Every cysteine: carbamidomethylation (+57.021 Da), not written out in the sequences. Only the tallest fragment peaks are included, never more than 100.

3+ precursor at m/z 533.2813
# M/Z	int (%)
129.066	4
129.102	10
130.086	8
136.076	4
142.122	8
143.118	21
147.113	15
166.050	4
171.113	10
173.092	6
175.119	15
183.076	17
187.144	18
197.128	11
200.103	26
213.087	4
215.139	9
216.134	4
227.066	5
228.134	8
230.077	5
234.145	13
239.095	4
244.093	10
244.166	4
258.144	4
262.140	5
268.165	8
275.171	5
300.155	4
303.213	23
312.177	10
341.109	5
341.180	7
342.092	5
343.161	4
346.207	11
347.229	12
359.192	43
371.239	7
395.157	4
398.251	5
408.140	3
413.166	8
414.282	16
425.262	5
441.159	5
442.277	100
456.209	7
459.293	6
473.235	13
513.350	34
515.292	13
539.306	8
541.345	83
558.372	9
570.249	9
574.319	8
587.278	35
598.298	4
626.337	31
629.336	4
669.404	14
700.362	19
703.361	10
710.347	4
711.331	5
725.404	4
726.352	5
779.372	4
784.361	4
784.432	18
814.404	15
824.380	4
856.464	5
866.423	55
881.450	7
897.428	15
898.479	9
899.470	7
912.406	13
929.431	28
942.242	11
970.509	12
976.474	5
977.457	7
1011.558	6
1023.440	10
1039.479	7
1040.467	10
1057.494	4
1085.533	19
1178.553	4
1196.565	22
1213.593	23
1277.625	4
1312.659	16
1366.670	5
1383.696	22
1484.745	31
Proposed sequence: RITAVQDNLNNPDK
ID confidence: 0.99
Modified residues: none
Monoisotopic mass: 1596.8220 Da
Share of listed intensity explained: 43%
Bonds covered: 11 of 13
Protein's organism: Nitrososphaera viennensis
Measured neutral mass: 1596.822 Da
Marked peaks:
y1-H2O	129.102
y1-NH3	130.086
y1	147.113
y2	262.140
y3-H2O	341.180
internal VQD	343.161
y3	359.192
b3	371.239
a4	414.282
b4	442.277
y4-NH3	456.209
y4	473.235
a5	513.350
b5	541.345
y5-NH3	570.249
y5	587.278
b6	669.404
y6	700.362
b7	784.432
y7	814.404
b8-NH3	881.450
b8	898.479
y8-NH3	912.406
y8	929.431
b9	1011.558
y9-H2O	1039.479
y9-NH3	1040.467
y9	1057.494

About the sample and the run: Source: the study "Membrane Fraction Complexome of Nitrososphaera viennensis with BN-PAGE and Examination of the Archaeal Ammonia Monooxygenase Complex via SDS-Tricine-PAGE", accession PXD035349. Material from Nitrososphaera viennensis EN76 was analysed. The proteins underwent trypsin digestion. Mass spectrometer used: Q Exactive HF. Fragment m/z values are singly charged equivalents where a charge could be assigned, and as recorded otherwise.